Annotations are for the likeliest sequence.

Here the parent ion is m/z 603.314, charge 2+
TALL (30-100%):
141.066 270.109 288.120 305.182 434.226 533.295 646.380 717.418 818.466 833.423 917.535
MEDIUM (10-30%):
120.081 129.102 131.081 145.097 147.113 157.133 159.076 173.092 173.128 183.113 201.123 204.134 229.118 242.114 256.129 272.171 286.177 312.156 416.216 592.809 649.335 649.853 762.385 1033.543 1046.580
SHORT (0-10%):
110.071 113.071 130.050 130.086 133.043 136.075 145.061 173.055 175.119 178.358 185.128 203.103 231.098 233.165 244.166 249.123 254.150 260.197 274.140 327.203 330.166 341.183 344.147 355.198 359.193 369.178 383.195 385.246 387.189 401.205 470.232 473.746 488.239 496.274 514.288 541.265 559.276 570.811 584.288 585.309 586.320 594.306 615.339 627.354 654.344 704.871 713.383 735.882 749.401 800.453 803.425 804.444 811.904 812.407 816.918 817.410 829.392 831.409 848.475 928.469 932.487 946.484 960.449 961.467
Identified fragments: 147.11 is y_1, 762.39 is y_6, 833.42 is y_7, 932.49 is y_8, 1033.54 is y_9, 173.09 is b_2, 274.14 is b_3, 831.41 is b_8, 129.10 is y_1-H2O, 130.09 is y_1-NH3, 256.13 is b_3-H2O, 355.20 is b_4-H2O, 654.34 is b_7-NH3, 145.10 is a_2, 594.31 is prec-H2O^2+, 133.04 is imm C(cam)
Peptide: TATVAINC(+57.02)LDK (fairly confident)
Modified residues: carbamidomethylation on C8; Order not shown by the fragments: T1-A2, I6-C8, L9-D10

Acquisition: The analysed material came from Arabidopsis thaliana. Conditions of this sample: material: whole seedlings; time: 11 days old. Peptides were generated by digestion with trypsin. MS instrument: Orbitrap Fusion Lumos | fragmentation: HCD.